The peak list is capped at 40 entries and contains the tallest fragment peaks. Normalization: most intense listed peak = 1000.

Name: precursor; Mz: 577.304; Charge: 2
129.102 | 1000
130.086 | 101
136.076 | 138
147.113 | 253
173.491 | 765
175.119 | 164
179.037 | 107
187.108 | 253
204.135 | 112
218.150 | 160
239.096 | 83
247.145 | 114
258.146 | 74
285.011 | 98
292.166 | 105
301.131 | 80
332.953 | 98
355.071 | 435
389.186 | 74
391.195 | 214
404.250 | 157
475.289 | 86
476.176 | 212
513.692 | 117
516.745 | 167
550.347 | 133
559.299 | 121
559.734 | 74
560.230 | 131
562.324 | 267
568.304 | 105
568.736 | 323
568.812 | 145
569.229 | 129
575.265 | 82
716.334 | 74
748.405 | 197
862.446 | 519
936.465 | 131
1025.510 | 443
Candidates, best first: {"KYNWSAK[Carboxymethyl]AK": "75%"}
Neutral mass: 1152.593 Da
Peaks accounted for: y1-H2O at 129.10, y1-NH3 at 130.09, imm. Y at 136.08, y1 at 147.11, y2 at 218.15, b2 at 292.17, b3-NH3 at 389.19, y3 at 404.25, y4 at 475.29, y5 at 562.32, precursor-H2O^2 at 568.30, b4-NH3 at 575.27, y6 at 748.41, y7 at 862.45, b7 at 936.47, y8 at 1025.51

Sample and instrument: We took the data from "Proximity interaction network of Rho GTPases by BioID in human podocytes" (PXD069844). Species of origin: Homo sapiens. BioID proximity labelling in immortalized human podocytes with BirA-tagged RhoA, Rac1 and Cdc42 baits. Baits cover wild-type, nucleotide-free and constitutively active forms to map interactors of each nucleotide state. The sample: material: immortalized podocytes, streptavidin pulldown; treatment: BioID bait Rac1; genotype: nucleotide-free mutant. The digesting enzyme was trypsin. Mass spectrometer used: Orbitrap Fusion.